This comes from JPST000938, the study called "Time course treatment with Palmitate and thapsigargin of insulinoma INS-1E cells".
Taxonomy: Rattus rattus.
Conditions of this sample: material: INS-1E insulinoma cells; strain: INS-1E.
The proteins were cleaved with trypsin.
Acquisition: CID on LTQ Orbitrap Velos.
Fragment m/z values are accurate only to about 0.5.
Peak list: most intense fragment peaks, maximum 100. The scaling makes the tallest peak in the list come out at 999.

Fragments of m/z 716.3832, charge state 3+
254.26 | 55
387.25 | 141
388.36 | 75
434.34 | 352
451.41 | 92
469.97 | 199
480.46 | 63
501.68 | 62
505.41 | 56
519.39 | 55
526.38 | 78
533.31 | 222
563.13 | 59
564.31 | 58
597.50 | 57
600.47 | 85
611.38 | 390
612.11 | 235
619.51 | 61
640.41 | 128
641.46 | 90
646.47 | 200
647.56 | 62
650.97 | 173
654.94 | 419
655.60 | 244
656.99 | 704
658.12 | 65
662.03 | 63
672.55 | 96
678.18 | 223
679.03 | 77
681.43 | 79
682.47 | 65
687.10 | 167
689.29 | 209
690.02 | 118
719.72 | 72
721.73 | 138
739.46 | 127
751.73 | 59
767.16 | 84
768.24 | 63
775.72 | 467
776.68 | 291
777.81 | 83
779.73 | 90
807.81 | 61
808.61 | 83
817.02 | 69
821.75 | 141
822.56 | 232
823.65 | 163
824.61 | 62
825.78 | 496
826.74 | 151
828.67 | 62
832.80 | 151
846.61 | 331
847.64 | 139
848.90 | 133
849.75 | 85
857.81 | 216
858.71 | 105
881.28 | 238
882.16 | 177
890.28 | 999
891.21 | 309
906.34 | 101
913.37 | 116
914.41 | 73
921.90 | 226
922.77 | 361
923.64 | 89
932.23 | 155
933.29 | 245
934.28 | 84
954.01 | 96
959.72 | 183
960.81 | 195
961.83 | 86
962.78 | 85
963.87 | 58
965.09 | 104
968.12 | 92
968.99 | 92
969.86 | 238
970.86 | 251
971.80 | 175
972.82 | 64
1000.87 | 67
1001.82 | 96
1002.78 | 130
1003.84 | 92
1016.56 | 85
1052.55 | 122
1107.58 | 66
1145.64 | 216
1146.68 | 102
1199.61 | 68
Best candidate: (+304.21)-EVLEALGEVM(+15.99)VNRPRD
Conf.: 99%
Molecular formula: C84[13C]7H155N26[15N]O30S | Precursor error: -3.8 ppm | Share of listed intensity explained: 25% | Bonds covered: 9 of 15 | Observed mass: 2146.128 Da | Order not shown by the fragments: V9-R13, P14-D16
Interpreted peaks:
| m/z | ion |
|---|---|
| 387.25 | y3 |
| 687.10 | y12^2+ |
| 751.73 | y13^2+ |
| 857.81 | y15^2+ |
| 434.34 | b1 |
| 533.31 | b2 |
| 646.47 | b3 |
| 775.72 | b4 |
| 846.61 | b5 |
| 959.72 | b6 |
| 1016.56 | b7 |
| 1145.64 | b8 |
| 881.28 | b13^2+ |
| 526.38 | y4-17 |
| 640.41 | y5-17 |
| 739.46 | y6-17 |
| 828.67 | b5-18 |
| 505.41 | a2 |
| 647.56 | b3 13C |
| 776.68 | b4 13C |
| 847.64 | b5 13C |
| 1146.68 | b8 13C |